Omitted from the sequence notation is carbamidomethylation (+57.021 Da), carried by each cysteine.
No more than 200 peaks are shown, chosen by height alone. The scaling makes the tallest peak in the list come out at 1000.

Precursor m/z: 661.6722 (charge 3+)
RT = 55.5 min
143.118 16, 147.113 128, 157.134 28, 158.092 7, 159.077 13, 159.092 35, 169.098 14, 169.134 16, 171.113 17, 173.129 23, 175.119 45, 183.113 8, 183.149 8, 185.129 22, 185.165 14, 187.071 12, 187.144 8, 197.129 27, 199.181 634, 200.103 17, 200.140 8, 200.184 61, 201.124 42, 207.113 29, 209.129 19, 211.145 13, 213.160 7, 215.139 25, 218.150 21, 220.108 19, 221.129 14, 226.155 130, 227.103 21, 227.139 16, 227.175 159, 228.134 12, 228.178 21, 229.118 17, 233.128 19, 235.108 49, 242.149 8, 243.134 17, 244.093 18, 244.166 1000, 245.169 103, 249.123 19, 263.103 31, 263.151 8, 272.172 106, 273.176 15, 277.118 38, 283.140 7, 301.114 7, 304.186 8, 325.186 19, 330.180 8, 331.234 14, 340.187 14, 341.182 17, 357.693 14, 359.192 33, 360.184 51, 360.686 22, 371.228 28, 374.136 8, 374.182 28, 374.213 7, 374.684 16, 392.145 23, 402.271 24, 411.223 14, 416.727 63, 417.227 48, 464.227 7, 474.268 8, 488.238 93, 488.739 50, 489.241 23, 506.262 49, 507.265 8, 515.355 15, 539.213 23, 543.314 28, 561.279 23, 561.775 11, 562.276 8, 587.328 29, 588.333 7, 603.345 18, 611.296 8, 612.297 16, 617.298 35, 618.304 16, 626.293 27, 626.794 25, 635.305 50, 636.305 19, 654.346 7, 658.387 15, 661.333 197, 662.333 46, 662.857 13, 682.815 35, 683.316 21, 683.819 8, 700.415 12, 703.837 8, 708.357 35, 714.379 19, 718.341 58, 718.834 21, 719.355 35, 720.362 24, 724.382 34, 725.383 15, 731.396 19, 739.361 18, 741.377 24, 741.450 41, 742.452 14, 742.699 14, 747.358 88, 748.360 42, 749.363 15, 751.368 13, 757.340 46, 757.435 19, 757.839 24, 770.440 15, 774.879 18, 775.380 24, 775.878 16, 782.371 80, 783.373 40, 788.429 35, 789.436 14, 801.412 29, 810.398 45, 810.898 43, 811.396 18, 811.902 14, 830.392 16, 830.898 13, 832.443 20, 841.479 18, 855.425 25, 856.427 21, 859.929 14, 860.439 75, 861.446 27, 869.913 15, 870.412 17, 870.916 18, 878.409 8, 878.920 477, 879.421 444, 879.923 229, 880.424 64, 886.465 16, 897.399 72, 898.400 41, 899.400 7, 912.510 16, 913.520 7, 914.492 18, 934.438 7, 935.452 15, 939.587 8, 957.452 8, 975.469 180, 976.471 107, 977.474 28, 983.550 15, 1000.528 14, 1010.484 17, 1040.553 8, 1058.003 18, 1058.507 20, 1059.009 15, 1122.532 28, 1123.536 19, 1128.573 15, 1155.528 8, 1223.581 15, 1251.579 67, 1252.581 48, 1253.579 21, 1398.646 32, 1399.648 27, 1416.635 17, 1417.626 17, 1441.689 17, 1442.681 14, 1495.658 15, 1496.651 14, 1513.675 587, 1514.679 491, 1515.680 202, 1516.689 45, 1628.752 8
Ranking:
#1 IIPYRGSWLDFEFDPK, 0.99
Modified residues: none; Monoisotopic mass: 1981.9938 Da; Error: +0.5 ppm; Cleavages seen: 11 of 15; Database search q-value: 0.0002; Stretches of unproven order: Y4-G6, S7-W8
Assigned peaks:
- y1, 147.11
- immonium W, 159.09
- IP-CO internal, 183.15
- a2, 199.18
- a2 13C, 200.18
- LD-CO internal, 201.12
- IP internal, 211.15
- y2-H2O, 226.16
- y2-NH3, 227.14
- b2, 227.18
- b2 13C, 228.18
- LD internal, 229.12
- y2, 244.17
- y2 13C, 245.17
- FE-CO internal, 249.12
- DF internal, 263.10
- FE internal, 277.12
- y3-H2O, 341.18
- y3, 359.19
- DFE-H2O internal, 374.14
- DFE internal, 392.15
- PYR internal, 417.23
- YRGS internal, 464.23
- y4, 506.26
- y4 13C, 507.27
- DFEF internal, 539.21
- PYRGS internal, 561.28
- y5-H2O, 617.30
- y5-H2O 13C, 618.30
- y5, 635.31
- y5 13C, 636.31
- b6, 700.42
- PYRGSW internal, 747.36
- PYRGSW internal 13C, 748.36
- PYRGSW internal 13C2, 749.36
- y6, 782.37
- y6 13C, 783.37
- y13++, 830.39
- y13++ 13C, 830.90
- y14-H2O++, 869.91
- y14-H2O++ 13C, 870.41
- y14-H2O++ 13C2, 870.92
- y14++, 878.92
- y14++ 13C, 879.42
- y14++ 13C2, 879.92
- y14++ 13C3, 880.42
- y7, 897.40
- y7 13C, 898.40
- y7 13C2, 899.40
- y8, 1010.48
Probably co-isolated: FSIDGKPIFHYMGTSTFANHIVVPEIALAK [z=5] - y2 218.15, b2 235.11, y3 331.23, y4 402.27, y5 515.36, y7 741.45, y9 939.59

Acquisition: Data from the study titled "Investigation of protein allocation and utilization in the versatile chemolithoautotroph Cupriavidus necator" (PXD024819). The sample material stems from Cupriavidus necator H16. Experimental condition: strain: H16 (DSM 428); genome: GCA_000009285.2; material: whole cells; setting: chemostat steady state; medium: minimal medium, ammonium limitation (fructose carbon source); dilution rate: 0.20 per hour. For digestion, trypsin was used. The instrument in this experiment was Q Exactive HF; ions were fragmented by HCD.